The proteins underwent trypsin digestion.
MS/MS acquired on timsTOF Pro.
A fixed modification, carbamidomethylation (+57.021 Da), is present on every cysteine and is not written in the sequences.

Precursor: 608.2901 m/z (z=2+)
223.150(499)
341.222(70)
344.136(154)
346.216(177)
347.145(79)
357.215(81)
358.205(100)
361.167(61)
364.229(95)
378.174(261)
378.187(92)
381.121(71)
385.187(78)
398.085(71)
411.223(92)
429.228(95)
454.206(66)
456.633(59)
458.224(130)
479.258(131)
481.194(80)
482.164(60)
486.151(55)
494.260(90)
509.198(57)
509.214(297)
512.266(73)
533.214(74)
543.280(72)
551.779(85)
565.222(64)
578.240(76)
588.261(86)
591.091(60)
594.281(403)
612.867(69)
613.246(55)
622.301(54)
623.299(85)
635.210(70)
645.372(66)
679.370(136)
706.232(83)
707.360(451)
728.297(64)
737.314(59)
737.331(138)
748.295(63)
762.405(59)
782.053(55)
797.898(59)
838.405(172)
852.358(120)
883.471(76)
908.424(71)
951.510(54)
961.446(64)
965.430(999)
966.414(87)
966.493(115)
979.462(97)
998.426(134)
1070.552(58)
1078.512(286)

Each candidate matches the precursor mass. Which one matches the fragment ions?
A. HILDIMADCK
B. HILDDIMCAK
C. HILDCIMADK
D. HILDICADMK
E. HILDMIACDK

Answer: B
Counting the matched b and y ions gives 6 for A, 12 for B, 6 for C, 6 for D and 6 for E.

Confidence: very high, 99%
Annotated peaks: 223.150 a(2); 346.216 b(3)-H2O; 364.229 b(3); 378.174 y(3); 479.258 b(4); 509.214 y(4); 594.281 b(5); 622.301 y(5); 679.370 a(6); 707.360 b(6); 737.331 y(6); 838.405 b(7); 852.358 y(7); 965.430 y(8); 998.426 b(8); 1078.512 y(9)